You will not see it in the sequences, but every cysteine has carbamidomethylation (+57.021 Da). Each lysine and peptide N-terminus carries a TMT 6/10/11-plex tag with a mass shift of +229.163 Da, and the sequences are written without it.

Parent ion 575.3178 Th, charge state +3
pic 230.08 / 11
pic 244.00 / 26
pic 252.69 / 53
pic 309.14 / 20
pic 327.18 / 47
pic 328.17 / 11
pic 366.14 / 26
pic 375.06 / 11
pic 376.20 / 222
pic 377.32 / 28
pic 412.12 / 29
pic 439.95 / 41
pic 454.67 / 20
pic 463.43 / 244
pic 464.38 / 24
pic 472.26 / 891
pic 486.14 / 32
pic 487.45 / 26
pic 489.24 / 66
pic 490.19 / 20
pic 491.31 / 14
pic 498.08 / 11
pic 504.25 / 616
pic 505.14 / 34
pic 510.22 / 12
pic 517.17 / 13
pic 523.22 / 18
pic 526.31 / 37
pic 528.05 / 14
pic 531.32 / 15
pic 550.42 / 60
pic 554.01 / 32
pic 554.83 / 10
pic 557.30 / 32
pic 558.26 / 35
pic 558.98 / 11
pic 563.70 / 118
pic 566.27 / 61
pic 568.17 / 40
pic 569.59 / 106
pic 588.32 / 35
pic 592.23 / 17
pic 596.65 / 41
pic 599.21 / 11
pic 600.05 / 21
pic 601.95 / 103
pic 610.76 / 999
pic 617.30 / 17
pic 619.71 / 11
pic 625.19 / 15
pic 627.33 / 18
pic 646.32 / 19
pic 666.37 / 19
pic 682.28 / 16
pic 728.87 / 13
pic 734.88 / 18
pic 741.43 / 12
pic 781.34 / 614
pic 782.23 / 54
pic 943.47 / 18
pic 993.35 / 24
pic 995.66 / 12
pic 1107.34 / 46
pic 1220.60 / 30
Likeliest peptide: TIT[+79.9663]GVPDNIQK
Confidence in the match: fair, 70%
Other possibilities: T[+79.9663]ITGVPDNIQK [speculative, 30%]
Neutral mass: 1722.932 Da
Labelled peaks for the leading candidate: 252.69 is y2²⁺; 309.14 is y3²⁺; 366.14 is y4²⁺; 376.20 is y1; 377.32 is y1 iso1; 439.95 is b6²⁺; 463.43 is y6-H2O²⁺; 472.26 is y6²⁺; 504.25 is y2; 550.42 is y8²⁺; 569.59 is parent-H2O³⁺; 601.95 is b9-H2O²⁺; 610.76 is b9²⁺; 781.34 is b5; 782.23 is b5 iso1; 993.35 is b7; 1107.34 is b8; 1220.60 is b9

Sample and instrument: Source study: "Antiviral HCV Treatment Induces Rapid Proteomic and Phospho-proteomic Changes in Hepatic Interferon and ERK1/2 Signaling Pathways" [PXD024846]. Taxon: Homo sapiens. Conditions of this sample: material: liver biopsy; clinical group: chronic hepatitis C virus infection; treatment: before and after direct-acting antiviral therapy mixed in TMT plex. Instrument used: Orbitrap Fusion. MS2 resolution: low (0.5 m/z tolerance).